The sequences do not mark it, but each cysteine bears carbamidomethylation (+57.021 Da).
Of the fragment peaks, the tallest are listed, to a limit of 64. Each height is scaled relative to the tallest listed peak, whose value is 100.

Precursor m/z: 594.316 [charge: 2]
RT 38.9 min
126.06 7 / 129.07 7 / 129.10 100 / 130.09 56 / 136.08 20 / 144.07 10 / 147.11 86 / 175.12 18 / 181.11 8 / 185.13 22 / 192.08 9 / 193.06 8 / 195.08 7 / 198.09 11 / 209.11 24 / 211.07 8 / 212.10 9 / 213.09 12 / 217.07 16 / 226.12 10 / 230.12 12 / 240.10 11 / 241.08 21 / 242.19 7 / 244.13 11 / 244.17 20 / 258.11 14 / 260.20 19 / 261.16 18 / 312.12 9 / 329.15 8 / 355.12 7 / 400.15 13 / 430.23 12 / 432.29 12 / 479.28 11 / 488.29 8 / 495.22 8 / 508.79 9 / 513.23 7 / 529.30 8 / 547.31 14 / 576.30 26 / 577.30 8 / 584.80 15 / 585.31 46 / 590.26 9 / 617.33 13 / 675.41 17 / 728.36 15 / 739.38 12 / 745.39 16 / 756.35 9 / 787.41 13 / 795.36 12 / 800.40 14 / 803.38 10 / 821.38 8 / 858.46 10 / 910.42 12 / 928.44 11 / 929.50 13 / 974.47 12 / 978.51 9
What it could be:
1. [Acetyl]-EGGNLKDTAIK | 0.90
Modified residues: acetylation on the N-terminus
Calculated monoisotopic mass: 1186.6194 Da
Intensity explained: 47%
Bond coverage: 7 of 10
Order not shown by the fragments: G2-N4, T8-A9
Ion assignments:
y1-H2O 129.10
y1-NH3 130.09
a1 144.07
y1 147.11
b2-H2O 211.07
y2-H2O 242.19
a3 258.11
y2 260.20
b4 400.15
y4 432.29
b5-H2O 495.22
y10^2+ 508.79
b5 513.23
y5-H2O 529.30
y5 547.31
p-H2O^2+ 585.31
y6 675.41
a7 728.36
b7 756.35
b9-H2O 910.42
b9 928.44

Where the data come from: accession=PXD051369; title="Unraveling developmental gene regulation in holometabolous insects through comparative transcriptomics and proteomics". This one is from Bombyx mori. Sample details: material: whole animal; time: pupa, day 3 post-pupation; stage: pupa. Protease for the digest: trypsin. Fragmentation: HCD; instrument: Orbitrap Exploris 480.